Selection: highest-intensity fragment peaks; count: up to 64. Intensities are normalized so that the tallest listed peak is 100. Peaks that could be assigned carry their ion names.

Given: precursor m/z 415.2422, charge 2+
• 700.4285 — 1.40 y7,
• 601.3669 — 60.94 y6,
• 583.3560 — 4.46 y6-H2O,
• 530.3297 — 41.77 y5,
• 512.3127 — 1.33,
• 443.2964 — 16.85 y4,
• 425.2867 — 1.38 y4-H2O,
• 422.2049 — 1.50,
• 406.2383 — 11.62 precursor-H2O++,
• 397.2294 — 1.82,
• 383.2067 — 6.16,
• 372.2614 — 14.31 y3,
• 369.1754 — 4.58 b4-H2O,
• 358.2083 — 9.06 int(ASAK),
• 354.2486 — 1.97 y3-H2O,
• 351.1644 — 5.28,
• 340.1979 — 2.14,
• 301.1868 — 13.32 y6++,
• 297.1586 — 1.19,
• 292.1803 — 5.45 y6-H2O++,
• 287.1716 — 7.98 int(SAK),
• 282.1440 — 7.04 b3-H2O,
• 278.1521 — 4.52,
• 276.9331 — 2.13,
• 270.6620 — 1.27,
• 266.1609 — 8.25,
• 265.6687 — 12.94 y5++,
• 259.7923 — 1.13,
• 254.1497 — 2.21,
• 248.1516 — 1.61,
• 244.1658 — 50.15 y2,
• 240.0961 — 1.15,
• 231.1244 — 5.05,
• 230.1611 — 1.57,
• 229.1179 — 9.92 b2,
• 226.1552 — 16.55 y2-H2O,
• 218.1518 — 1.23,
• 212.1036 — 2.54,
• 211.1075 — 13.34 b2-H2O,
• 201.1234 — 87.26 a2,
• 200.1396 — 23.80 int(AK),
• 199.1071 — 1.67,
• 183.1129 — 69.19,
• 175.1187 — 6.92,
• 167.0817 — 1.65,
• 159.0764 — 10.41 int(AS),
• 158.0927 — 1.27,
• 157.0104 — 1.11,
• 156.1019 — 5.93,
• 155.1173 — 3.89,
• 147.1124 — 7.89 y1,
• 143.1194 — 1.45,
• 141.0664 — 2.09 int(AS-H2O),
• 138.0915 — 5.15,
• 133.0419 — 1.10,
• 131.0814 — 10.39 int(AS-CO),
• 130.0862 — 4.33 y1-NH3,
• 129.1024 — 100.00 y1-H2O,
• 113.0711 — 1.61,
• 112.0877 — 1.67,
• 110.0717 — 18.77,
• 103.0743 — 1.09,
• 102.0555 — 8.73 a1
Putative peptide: EVASAKPK
Confidence: 0.99
PTMs: none; Monoisotopic mass: 828.4705 Da; Precursor mass error: -0.8 ppm; Bonds covered: 7 of 7; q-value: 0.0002; Stretches of unproven order: none

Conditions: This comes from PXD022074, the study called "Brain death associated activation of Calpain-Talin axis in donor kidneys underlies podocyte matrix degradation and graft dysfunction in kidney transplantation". Origin (species): Homo sapiens. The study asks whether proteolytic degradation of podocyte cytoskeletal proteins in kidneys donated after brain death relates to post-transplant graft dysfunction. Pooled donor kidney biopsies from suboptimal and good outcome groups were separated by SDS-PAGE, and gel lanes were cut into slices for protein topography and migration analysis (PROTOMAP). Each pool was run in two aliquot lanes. Sample conditions: run type: fraction series; material: kidney cortex biopsy, pooled; fraction: gel slice 11. Proteins were subjected to digestion with trypsin. The mass spectrometer used for acquisition was Q Exactive HF.